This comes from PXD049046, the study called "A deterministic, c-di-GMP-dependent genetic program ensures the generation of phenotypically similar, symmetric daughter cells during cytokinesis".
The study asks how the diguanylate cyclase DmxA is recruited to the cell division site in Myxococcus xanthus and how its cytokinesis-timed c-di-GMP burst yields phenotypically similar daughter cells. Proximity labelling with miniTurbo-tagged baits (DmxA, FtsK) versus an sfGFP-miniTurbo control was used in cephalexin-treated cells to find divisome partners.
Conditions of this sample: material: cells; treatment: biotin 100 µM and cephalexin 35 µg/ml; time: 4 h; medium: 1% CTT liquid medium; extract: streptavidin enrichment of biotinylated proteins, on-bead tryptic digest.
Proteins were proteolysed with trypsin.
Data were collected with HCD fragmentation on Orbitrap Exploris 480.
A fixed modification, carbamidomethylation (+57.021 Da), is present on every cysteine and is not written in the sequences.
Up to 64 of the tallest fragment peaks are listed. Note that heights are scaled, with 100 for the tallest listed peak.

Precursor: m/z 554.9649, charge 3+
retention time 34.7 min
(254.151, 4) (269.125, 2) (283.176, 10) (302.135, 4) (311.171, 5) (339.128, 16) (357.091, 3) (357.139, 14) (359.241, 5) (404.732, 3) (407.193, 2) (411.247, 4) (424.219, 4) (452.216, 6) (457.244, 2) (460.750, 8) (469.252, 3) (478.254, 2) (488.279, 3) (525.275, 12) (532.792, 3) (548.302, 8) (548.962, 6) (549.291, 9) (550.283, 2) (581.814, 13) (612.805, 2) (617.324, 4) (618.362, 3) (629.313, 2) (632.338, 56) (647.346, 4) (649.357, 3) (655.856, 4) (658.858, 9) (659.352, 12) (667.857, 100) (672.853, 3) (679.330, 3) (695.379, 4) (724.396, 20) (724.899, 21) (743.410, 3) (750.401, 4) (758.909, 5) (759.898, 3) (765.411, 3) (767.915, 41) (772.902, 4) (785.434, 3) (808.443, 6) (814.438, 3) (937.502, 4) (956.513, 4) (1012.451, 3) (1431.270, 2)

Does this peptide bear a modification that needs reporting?
None to report.

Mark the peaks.
667.857 (y11 2+) | 632.338 (y10 2+) | 767.915 (y13 2+) | 724.899 (y12 2+ M+1) | 724.396 (y12 2+) | 581.814 (y9 2+) | 525.275 (y8 2+) | 658.858 (y11-H2O 2+) | 549.291 (prec-NH3 3+) | 460.750 (y7 2+) | 548.962 (prec-H2O 3+) | 359.241 (y3) | 758.909 (y13-H2O 2+) | 311.171 (b4-H2O) | 617.324 (y5) | 488.279 (y4)

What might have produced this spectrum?
GASLATLERFEEALR, 99%

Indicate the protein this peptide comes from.
Tetratricopeptide repeat protein (BHS09_15660, A0AAE6FZV3), residues 46 to 60; number of other genes with the same peptide: 1.

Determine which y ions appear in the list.
y3, y4, y5, y7, y8, y9, y10, y11, y12 and y13.